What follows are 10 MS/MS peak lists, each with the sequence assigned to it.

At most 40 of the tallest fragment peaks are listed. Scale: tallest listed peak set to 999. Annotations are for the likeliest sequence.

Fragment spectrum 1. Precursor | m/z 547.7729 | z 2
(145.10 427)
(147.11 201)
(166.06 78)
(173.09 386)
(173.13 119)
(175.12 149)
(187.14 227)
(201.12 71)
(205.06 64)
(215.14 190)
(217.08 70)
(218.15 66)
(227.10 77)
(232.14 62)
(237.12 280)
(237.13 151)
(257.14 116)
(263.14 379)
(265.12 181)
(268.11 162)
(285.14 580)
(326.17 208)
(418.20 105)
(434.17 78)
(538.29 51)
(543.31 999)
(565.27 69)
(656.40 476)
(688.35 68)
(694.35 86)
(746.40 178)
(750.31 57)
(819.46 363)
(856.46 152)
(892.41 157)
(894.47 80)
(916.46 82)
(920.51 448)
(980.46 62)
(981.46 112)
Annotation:
y6+: 565.27
y10+: 981.46
b2+: 215.14
b7+: 688.35
b9+: 892.41
a2+: 187.14
Putative peptide: LTSEVTGM(+15.99)GAL
Estimated probability: 90%
Calculated mass: 1093.5325 Da; Mass error: -1.2 ppm; Cleavages seen: 5 of 10; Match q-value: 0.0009

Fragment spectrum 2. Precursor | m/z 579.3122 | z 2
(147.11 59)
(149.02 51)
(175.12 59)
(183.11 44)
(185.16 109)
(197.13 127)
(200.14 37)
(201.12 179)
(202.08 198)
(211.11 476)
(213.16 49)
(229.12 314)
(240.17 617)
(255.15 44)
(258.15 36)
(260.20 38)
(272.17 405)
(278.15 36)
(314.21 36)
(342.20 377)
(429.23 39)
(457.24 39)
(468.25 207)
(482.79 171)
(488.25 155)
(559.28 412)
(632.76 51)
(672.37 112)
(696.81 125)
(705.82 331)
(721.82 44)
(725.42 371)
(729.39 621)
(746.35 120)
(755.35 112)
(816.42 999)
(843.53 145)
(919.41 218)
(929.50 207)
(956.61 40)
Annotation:
y1+: 175.12
y2+: 272.17
y4+: 488.25
y5+: 559.28
y6+: 672.37
y7+: 729.39
y8+: 816.42
y9+: 929.50
b2+: 229.12
b3+: 342.20
b4+: 429.23
y2-NH3+: 255.15
b2-H2O+: 211.11
b5-H2O+: 468.25
a2+: 201.12
a3+: 314.21
int. VL-CO: 185.16
int. VL: 213.16
int. LSG: 258.15
Putative peptide: (+42.01)-SVLSGLASEPR
Estimated probability: 99%
Calculated mass: 1156.6088 Da; Mass error: +0.9 ppm; Cleavages seen: 8 of 10; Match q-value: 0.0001

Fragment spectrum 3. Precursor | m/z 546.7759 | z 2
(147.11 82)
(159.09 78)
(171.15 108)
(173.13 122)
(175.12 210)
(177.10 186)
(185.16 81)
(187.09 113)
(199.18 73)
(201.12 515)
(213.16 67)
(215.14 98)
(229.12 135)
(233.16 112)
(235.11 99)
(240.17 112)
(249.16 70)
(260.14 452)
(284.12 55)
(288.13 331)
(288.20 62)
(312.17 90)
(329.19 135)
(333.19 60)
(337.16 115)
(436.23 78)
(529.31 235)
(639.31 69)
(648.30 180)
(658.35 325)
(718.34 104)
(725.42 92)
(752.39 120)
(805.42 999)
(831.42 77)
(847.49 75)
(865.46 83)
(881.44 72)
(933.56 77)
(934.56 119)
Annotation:
y1+: 175.12
y3+: 329.19
y5+: 529.31
y6+: 658.35
y7+: 805.42
b2+: 288.13
y3-NH3+: 312.17
a2+: 260.14
int. SI-CO: 173.13
int. SI: 201.12
immonium W: 159.09
Putative peptide: TWFESIPGR
Estimated probability: 99%
Calculated mass: 1091.5400 Da; Mass error: -2.5 ppm; Cleavages seen: 5 of 8; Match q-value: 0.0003

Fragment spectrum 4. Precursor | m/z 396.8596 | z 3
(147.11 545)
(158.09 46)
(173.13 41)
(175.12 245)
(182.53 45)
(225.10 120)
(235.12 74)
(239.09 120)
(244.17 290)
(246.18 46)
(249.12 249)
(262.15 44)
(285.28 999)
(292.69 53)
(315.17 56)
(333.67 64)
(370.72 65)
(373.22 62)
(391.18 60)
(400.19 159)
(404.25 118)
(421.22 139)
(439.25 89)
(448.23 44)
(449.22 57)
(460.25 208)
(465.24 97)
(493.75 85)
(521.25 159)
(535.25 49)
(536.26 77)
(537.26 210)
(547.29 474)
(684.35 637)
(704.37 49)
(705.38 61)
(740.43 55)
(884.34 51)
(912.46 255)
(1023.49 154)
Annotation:
y1+: 175.12
y3+: 373.22
y4+: 460.25
y5+: 547.29
y6+: 684.35
y7++: 400.19
y8+: 912.46
y9++: 521.25
y1-NH3+: 158.09
y6-H2O++: 333.67
y9-H2O+: 1023.49
a2+: 249.12
precursor-NH3+++: 391.18
int. HS: 225.10
Putative peptide: FELDHSSPTR
Estimated probability: 99%
Calculated mass: 1187.5571 Da; Mass error: -0.1 ppm; Cleavages seen: 8 of 9; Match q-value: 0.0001

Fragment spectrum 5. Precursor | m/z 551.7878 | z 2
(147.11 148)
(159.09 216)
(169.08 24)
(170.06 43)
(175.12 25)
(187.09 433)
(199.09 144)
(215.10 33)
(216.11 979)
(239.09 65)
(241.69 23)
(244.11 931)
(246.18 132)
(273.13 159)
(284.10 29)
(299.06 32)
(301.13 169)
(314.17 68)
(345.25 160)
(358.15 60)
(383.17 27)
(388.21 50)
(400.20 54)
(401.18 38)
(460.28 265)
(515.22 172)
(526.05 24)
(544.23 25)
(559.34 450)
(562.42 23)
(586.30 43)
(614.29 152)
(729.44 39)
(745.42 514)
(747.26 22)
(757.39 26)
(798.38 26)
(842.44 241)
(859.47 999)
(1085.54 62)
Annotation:
y1+: 147.11
y2+: 246.18
y3+: 345.25
y4+: 460.28
y5+: 559.34
y6+: 745.42
y7+: 859.47
b2+: 244.11
b3+: 358.15
b4+: 544.23
y7-NH3+: 842.44
a2+: 216.11
int. VD: 215.10
int. WN-CO: 273.13
int. WN: 301.13
int. VDV: 314.17
int. NWV: 400.20
int. WVD: 401.18
int. NWVD: 515.22
immonium W: 159.09
Putative peptide: GWNWVDVVK
Estimated probability: 99%
Calculated mass: 1101.5607 Da; Mass error: +0.3 ppm; Cleavages seen: 7 of 8; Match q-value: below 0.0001

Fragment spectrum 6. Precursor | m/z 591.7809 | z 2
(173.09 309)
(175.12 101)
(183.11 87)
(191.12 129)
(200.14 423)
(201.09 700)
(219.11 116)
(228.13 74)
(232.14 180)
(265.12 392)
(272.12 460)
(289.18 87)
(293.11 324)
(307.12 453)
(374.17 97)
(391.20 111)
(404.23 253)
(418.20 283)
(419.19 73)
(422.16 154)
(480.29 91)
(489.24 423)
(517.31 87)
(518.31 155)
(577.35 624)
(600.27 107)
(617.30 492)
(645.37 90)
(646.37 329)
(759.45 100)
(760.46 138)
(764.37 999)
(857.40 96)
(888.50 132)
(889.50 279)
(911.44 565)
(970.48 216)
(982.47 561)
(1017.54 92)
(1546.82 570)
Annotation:
y1+: 175.12
y2+: 232.14
y4+: 418.20
y5+: 489.24
y6+: 617.30
y7+: 764.37
y8+: 911.44
y9+: 982.47
b2+: 201.09
b3+: 272.12
b4+: 419.19
y6-NH3+: 600.27
y7-NH3++: 374.17
a2+: 173.09
a4+: 391.20
int. AF-CO: 191.12
int. AF: 219.11
Putative peptide: AEAFFQAGEGR
Estimated probability: 99%
Calculated mass: 1181.5465 Da; Mass error: +0.6 ppm; Cleavages seen: 8 of 10; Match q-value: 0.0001

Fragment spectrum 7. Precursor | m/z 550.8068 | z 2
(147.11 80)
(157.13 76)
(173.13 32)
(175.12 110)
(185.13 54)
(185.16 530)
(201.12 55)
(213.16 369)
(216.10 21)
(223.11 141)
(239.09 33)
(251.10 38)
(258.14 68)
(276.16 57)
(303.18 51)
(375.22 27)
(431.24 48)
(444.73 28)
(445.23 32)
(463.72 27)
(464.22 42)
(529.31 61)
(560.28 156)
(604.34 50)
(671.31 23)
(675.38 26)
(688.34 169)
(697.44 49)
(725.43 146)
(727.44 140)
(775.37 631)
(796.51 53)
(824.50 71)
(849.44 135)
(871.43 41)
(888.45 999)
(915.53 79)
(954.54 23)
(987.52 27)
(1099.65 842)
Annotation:
y1+: 175.12
y2+: 303.18
y3+: 431.24
y4+: 560.28
y5+: 688.34
y6+: 775.37
y7+: 888.45
y7++: 444.73
y8+: 987.52
b2+: 213.16
y5-NH3+: 671.31
y7-NH3+: 871.43
a2+: 185.16
int. LS-CO: 173.13
int. LS: 201.12
int. SQ: 216.10
y7++ iso1: 445.23
Putative peptide: LVLSQEQQR
Estimated probability: 99%
Calculated mass: 1099.5986 Da; Mass error: +0.4 ppm; Cleavages seen: 8 of 8; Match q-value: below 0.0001

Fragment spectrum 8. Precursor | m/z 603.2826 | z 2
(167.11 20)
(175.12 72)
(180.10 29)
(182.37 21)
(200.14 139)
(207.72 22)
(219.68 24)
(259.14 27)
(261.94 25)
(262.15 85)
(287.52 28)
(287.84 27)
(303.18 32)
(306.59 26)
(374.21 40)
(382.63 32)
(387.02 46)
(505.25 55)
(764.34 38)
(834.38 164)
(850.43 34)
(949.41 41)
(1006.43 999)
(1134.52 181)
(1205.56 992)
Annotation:
y1+: 175.12
y2+: 303.18
y3+: 374.21
y4+: 505.25
y7+: 834.38
y8+: 949.41
y9+: 1006.43
y10+: 1134.52
b2+: 200.14
precursor+: 1205.56
Putative peptide: AKGDAEEMAQR
Estimated probability: 99%
Calculated mass: 1204.5506 Da; Mass error: +0.0 ppm; Cleavages seen: 8 of 10; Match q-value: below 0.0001

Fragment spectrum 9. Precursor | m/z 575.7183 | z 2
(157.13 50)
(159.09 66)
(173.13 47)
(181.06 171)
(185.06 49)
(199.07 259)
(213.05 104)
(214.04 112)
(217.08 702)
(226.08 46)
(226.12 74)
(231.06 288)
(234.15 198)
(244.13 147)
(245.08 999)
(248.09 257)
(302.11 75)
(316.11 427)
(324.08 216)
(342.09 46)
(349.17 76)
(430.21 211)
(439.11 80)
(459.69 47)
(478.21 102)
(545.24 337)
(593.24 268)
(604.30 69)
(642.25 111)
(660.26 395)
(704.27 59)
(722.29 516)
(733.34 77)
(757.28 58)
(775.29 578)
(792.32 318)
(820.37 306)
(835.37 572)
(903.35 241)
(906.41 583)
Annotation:
y2+: 248.09
b2+: 244.13
b3+: 430.21
b4+: 545.24
b5+: 660.26
b6+: 775.29
b7+: 903.35
y2-NH3+: 231.06
b2-H2O+: 226.12
b5-H2O+: 642.25
b6-H2O+: 757.28
immonium W: 159.09
Putative peptide: KDWDDDQND
Estimated probability: 99%
Calculated mass: 1149.4211 Da; Mass error: +0.9 ppm; Cleavages seen: 6 of 8; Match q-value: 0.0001

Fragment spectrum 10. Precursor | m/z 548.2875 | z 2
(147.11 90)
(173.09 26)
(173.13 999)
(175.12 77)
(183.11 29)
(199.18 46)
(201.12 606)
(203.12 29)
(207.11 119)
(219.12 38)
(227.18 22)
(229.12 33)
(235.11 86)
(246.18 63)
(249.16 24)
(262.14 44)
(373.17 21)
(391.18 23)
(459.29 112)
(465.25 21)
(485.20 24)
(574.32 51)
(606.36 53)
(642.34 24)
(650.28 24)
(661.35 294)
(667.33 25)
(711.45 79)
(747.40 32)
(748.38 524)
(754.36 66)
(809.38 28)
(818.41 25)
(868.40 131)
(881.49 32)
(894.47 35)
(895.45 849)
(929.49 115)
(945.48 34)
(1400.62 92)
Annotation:
y1+: 147.11
y2+: 246.18
y8+: 895.45
b2+: 201.12
b4+: 373.17
b2-H2O+: 183.11
a2+: 173.13
int. SF-CO: 207.11
int. SF: 235.11
Putative peptide: LSDGSFKDVK
Estimated probability: 90%
Calculated mass: 1094.5608 Da; Mass error: -0.3 ppm; Cleavages seen: 4 of 9; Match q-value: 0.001

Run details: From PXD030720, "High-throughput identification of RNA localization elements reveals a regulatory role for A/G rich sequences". Sample origin: Mus musculus. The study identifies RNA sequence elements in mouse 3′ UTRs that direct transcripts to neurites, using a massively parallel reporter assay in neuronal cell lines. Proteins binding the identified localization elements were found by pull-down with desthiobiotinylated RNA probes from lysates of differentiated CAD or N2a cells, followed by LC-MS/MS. Enzyme used for proteolysis: trypsin. Which instrument? Q Exactive HF. The software merged each recognised isotope cluster into one peak at charge 1.